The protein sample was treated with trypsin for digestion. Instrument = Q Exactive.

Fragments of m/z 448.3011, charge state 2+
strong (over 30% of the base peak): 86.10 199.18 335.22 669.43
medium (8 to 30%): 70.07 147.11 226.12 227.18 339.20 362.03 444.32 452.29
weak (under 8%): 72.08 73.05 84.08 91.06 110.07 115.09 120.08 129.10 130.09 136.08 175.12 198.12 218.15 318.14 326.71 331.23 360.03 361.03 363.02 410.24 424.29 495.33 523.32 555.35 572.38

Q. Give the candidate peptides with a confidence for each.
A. LLPQLIAK
Certainty: 99%

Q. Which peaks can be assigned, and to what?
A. 147.11 = y1, 218.15 = y2, 331.23 = y3, 444.32 = y4, 572.38 = y5, 669.43 = y6, 335.22 = y6(2+), 227.18 = b2, 452.29 = b4, 129.10 = y1-18, 130.09 = y1-17, 555.35 = y5-17, 326.71 = y6-17(2+), 199.18 = a2, 424.29 = a4, 198.12 = int. PQ-28, 226.12 = int. PQ, 339.20 = int. LPQ, 523.32 = int. PQLIA, 70.07 = imm. P, 84.08 = imm. K-17, 86.10 = imm. L/I

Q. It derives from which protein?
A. 1-acyl-sn-glycerol-3-phosphate acyltransferase (EHO51_06380, A0A3G8M377, Methylocystis rosea), residues 127 to 134 (shared; other genes: 1).

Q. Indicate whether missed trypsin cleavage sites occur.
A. The peptide contains none.

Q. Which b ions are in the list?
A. b2 and b4.

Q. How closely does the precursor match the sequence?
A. Calculation gives m/z 448.3024, hence an error of -2.9 ppm.